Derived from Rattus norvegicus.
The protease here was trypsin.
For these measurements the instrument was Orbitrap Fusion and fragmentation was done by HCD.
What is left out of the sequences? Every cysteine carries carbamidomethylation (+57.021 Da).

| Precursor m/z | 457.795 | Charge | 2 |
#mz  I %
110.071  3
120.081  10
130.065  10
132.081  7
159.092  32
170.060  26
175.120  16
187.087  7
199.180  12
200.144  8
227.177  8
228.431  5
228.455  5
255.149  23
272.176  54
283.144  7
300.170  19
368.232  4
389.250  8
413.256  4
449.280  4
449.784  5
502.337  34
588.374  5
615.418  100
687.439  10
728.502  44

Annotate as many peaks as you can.
y5 at 615.418; a2 at 272.176; y6 at 728.502; y4 at 502.337; imm W at 159.092; b2 at 300.170; y1 at 175.120; internal IL-28 at 199.180; internal IL at 227.177; b3 at 413.256; parent-17^2 at 449.280

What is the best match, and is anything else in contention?
WILTLLR
Chance of being right: 0.95
Close rivals: n/a